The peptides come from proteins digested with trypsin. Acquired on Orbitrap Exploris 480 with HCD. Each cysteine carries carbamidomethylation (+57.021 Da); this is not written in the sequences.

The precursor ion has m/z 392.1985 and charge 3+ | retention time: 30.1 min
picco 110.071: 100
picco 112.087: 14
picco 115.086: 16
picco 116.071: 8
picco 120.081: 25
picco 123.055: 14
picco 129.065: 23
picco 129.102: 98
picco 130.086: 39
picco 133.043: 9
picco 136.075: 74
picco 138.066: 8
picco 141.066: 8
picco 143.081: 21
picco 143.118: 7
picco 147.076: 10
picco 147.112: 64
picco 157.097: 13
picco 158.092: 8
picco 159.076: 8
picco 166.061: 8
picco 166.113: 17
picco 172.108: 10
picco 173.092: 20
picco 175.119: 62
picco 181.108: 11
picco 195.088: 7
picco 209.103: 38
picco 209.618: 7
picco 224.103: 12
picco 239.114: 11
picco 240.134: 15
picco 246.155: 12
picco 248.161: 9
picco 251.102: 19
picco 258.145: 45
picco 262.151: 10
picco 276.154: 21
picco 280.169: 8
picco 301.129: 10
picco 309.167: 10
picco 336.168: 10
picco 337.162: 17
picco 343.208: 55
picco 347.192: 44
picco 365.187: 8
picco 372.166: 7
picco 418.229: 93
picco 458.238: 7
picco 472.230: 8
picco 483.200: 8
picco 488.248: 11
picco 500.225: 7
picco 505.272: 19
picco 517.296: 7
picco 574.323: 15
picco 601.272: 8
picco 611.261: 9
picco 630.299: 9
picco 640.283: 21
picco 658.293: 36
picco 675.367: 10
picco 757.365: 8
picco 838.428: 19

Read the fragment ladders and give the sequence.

With a charge of 3+, the precursor at m/z 392.1985 amounts to 1173.574 Da as a neutral molecule.

We read the y series from the C-terminus, starting from water plus a proton (19.018):
y1 147.112: +128.094 = K
y2 276.154: +129.042 = E
y3 347.192: +71.038 = A
y4 418.229: +71.037 = A
y5 517.296: +99.067 = V
y6 574.323: +57.027 = G
y7 675.367: +101.044 = T
y8 838.428: +163.061 = Y
From the last y ion to the whole peptide (MH+): 336.15 = a gap that this step does not resolve

Reading the b ions from the N-terminus, with a proton (1.007) as the start:
b? 129.065: +128.058 = possibly Q, or A + G (order not shown)
b? 337.162: +208.097 = possibly A + H (order not shown)
b? 500.225: +163.063 = Y
b? 601.272: +101.047 = T
b? 658.293: +57.021 = G
b? 757.365: +99.072 = V

That gives {128.058}{208.097}YTGVAAEK; these steps do not settle the rest.

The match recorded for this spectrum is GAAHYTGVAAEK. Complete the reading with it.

- GA: calculated 128.059, observed 128.058
- AH: calculated 208.096, observed 208.097
Peptide mass: 1173.578 Da (calculated).

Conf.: 0.99
Peak assignments: y1 (147.112), y2 (276.154), y3 (347.192), y4 (418.229), y4++ (209.618), y5 (517.296), y6 (574.323), y7 (675.367), y8 (838.428), y9++ (488.248), b2 (129.065), b4 (337.162), b5 (500.225), b6 (601.272), b7 (658.293), b8 (757.365), y1-H2O (129.102), y1-NH3 (130.086), y2-H2O (258.145), b7-H2O (640.283), a3 (172.108), a4 (309.167), a5 (472.230), a7 (630.299), int. AA-CO (115.086), int. TG-H2O (141.066), int. AA (143.081), int. GV (157.097), int. TG (159.076), int. AH-CO (181.108), int. AH (209.103), int. HY (301.129), int. AHY (372.166), imm(H) (110.071), imm(Y) (136.075)